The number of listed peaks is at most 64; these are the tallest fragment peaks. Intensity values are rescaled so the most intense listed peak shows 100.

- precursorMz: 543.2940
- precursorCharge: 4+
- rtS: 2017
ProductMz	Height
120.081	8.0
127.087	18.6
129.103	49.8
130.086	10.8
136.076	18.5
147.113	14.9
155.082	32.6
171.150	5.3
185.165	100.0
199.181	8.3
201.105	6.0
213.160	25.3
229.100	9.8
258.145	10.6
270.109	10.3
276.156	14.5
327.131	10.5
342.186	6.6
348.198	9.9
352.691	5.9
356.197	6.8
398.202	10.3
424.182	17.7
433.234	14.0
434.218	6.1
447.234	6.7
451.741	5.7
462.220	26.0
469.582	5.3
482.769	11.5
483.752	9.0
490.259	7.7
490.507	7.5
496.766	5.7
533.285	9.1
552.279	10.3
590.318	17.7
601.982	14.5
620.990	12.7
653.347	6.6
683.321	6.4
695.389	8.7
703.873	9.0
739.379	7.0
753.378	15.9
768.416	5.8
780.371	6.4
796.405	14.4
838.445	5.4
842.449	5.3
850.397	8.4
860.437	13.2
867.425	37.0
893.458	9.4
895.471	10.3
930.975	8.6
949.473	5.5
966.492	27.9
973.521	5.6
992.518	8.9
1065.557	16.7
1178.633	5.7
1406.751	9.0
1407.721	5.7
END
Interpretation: VIPGPGDKPMIVVNYKGEEK (high, 99%)
Mods: none; Molecular formula: C98H160N24O29S; Monoisotopic mass: 2169.1504 Da; Share of listed intensity explained: 79%; Bonds covered: 13 of 19; Precursor neutral mass: 2169.147 Da; Order not shown by the fragments: V1-I2, P5-K8, P9-M10, G17-E18
Annotation: 147.113 y1; 276.156 y2; 462.220 y4; 590.318 y5; 753.378 y6; 867.425 y7; 434.218 y7^2; 966.492 y8; 483.752 y8^2; 1065.557 y9; 533.285 y9^2; 1178.633 y10; 1406.751 y12; 703.873 y12^2; 469.582 y12^3; 601.982 y16^3; 930.975 y17^2; 620.990 y17^3; 653.347 y18^3; 490.259 y18^4; 213.160 b2; 992.518 b10; 496.766 b10^2; 129.103 y1-18; 130.086 y1-17; 258.145 y2-18; 850.397 y7-17; 949.473 y8-17; 893.458 y16-18^2; 185.165 a2; 127.087 internal PG-28; 155.082 internal PG; 201.105 internal PM-28; 229.100 internal PM; 270.109 internal PGD; 327.131 internal GPGD; 342.186 internal PMI; 398.202 internal PGDK; 424.182 internal PGPGD; 552.279 internal PGPGDK; 136.076 immonium Y; 490.507 y18^4 iso1

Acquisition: The peptides result from digestion with trypsin. Method used for fragmentation: HCD.